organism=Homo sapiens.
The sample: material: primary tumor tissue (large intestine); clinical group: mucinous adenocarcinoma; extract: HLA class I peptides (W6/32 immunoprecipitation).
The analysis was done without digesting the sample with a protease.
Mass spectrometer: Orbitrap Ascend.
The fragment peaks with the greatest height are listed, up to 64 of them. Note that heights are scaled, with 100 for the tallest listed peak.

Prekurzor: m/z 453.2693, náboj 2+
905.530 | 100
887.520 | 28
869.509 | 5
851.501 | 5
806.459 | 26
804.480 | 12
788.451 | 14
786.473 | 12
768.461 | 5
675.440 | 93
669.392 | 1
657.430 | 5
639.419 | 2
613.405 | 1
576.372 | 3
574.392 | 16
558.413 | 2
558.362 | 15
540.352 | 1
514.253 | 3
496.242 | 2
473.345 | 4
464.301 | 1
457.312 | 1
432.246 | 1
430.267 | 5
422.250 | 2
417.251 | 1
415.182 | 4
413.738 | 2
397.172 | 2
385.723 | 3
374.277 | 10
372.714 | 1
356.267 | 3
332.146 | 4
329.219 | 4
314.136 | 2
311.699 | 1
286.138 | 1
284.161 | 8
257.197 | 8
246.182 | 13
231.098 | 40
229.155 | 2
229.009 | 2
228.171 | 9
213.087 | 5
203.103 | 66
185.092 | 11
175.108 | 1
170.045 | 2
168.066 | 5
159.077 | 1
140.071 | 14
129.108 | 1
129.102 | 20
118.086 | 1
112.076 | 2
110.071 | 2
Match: TETTVKKV
Confidence: firm, 99%
Share of listed intensity explained: 71%
Bond coverage: 7 of 7
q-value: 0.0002
Protein: Catenin delta-1 (CTNND1, O60716)
Position in protein: 137-144
Taxon: Homo sapiens
Observed mass: 904.524 Da
Residues whose order the peaks leave open: none
Matched peaks:
- 118.086: y1 +V
- 246.182: y2 +K
- 374.277: y3 +K
- 473.345: y4 +V
- 574.392: y5 +T
- 675.440: y6 +T
- 804.480: y7 +E
- 231.098: b2 +TE
- 332.146: b3 +T
- 788.451: b7
- 228.171: y2-H2O
- 229.155: y2-NH3
- 356.267: y3-H2O
- 657.430: y6-H2O
- 329.219: y6-H2O^2
- 786.473: y7-H2O
- 213.087: b2-H2O
- 314.136: b3-H2O
- 415.182: b4-H2O
- 514.253: b5-H2O
- 385.723: b7-H2O^2
- 203.103: a2
- 905.530: prec
- 257.197: internal KK
- 430.267: internal TTVK
- 457.312: internal TVKK